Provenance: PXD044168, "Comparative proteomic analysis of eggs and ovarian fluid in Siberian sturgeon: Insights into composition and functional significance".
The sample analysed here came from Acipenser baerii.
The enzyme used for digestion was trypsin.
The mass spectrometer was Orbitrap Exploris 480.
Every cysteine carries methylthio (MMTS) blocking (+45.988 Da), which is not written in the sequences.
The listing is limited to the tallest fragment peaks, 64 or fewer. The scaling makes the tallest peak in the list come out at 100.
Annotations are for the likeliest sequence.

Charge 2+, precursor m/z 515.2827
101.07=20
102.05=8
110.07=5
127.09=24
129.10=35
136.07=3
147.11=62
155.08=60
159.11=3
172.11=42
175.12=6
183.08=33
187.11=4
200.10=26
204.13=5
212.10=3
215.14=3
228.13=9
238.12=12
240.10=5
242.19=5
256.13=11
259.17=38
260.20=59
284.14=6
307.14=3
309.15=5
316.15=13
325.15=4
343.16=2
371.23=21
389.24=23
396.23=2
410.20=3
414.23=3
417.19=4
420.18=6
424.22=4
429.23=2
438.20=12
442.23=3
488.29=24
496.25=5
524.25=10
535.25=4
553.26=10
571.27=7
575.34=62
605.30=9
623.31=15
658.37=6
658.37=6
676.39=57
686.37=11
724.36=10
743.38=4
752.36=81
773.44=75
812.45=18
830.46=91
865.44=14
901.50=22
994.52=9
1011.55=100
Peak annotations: 147.11: y1, 260.20: y2, 389.24: y3, 575.34: y5, 676.39: y6, 773.44: y7, 830.46: y8, 901.50: y9, 200.10: b2, 242.19: y2-H2O, 371.23: y3-H2O, 658.37: y6-H2O, 812.45: y8-H2O, 183.08: b2-NH3, 240.10: b3-NH3, 438.20: b5-NH3, 524.25: b6-H2O, 623.31: b7-H2O, 752.36: b8-H2O, 865.44: b9-H2O, 101.07: a1, 172.11: a2, 127.09: int(GP-CO), 155.08: int(GP), 159.11: int(SV-CO), 187.11: int(SV), 238.12: int(GPT-H2O), 256.13: int(GPT), 316.15: int(SVE), 343.16: int(GPTS), 429.23: int(SVEI)
Candidate peptides:
  QAGPTSVEIK: 99%
Modified residues: none
Elemental formula: C44H76N12O16
Intensity explained: 71%
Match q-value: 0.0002
Order not fixed by the main ion series: S6-V7